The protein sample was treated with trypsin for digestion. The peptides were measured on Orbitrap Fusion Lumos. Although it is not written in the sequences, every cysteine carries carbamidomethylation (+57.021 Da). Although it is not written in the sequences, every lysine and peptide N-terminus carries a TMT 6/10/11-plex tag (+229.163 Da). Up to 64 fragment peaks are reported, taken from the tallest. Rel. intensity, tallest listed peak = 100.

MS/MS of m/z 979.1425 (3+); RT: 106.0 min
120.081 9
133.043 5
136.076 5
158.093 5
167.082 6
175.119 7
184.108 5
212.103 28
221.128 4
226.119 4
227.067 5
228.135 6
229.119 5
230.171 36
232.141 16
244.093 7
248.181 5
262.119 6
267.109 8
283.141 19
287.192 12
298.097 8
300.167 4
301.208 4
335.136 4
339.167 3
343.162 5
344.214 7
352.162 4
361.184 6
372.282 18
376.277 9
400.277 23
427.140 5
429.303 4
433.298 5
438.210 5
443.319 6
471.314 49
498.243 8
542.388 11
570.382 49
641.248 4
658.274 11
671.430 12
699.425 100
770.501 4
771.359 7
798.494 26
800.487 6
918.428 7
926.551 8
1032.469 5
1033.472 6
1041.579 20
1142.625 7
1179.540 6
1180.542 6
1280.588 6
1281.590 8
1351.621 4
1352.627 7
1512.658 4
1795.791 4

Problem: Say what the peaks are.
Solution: 175.119 = y1, 232.141 = y2, 361.184 = y3, 498.243 = y4, 658.274 = y5, 771.359 = y6, 918.428 = y7, 1032.469 = y8, 1179.540 = y9, 1280.588 = y10, 1351.621 = y11, 287.192 = b1, 400.277 = b2, 471.314 = b3, 570.382 = b4, 699.425 = b5, 798.494 = b6, 926.551 = b7, 1041.579 = b8, 1142.625 = b9, 158.093 = y1-NH3, 641.248 = y5-NH3, 372.282 = a2, 443.319 = a3, 542.388 = a4, 671.430 = a5, 770.501 = a6, 184.108 = internal PN-CO, 212.103 = internal PN, 228.135 = internal VQ, 229.119 = internal VE, 244.093 = internal QD, 262.119 = internal FN, 267.109 = internal HE, 283.141 = internal PNA, 298.097 = internal CH, 343.162 = internal VQD, 427.140 = internal CHE, 120.081 = imm F, 133.043 = imm C(cam), 230.171 = tag ion, 1033.472 = y8 M+1, 1180.542 = y9 M+1, 1281.590 = y10 M+1

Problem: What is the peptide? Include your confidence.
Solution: GIAVEVQDTPNACATFNFLCHEGR 0.99

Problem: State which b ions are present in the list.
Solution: b1, b2, b3, b4, b5, b6, b7, b8 and b9.